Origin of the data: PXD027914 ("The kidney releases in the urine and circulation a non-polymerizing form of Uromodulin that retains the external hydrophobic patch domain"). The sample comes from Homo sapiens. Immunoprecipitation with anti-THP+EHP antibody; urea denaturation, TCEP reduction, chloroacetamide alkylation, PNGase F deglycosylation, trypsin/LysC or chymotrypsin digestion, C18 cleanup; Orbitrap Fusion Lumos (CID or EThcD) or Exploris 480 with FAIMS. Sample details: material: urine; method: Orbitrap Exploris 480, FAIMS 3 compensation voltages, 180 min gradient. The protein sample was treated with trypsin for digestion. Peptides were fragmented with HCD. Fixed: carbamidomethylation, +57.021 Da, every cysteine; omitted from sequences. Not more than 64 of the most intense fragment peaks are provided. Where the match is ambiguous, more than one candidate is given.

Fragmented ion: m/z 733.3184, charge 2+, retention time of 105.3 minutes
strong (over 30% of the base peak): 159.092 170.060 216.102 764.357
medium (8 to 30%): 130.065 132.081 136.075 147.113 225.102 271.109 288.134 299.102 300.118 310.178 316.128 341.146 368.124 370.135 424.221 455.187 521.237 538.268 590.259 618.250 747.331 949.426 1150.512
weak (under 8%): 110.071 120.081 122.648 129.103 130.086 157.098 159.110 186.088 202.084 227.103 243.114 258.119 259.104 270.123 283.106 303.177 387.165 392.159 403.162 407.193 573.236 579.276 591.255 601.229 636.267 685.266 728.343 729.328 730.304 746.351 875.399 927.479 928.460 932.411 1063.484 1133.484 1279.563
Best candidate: WESNGQPENNYK
Conf.: very strong
Share of listed intensity explained: 63%
Bond coverage: 9 of 11
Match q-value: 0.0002
Observed mass: 1464.622 Da
Termini: one end was not made by the enzyme
Annotated peaks:
| m/z | ion |
|---|---|
| 129.103 | y1-H2O |
| 130.086 | y1-NH3 |
| 136.075 | imm. Y |
| 147.113 | y1 |
| 159.092 | imm. W |
| 186.088 | int GQ |
| 202.084 | int SN |
| 227.103 | int PE |
| 259.104 | int SNG |
| 288.134 | a2 |
| 310.178 | y2 |
| 316.128 | b2 |
| 341.146 | int PEN |
| 387.165 | int SNGQ |
| 392.159 | int NNY |
| 403.162 | b3 |
| 407.193 | y3-NH3 |
| 424.221 | y3 |
| 455.187 | int PENN |
| 521.237 | y4-NH3 |
| 538.268 | y4 |
| 618.250 | int PENNY |
| 685.266 | b6-NH3 |
| 746.351 | y6-H2O |
| 747.331 | y6-NH3 |
| 764.357 | y6 |
| 875.399 | y7-NH3 |
| 932.411 | y8-NH3 |
| 949.426 | y8 |
| 1063.484 | y9 |
| 1133.484 | y10-NH3 |
| 1150.512 | y10 |
| 1279.563 | y11 |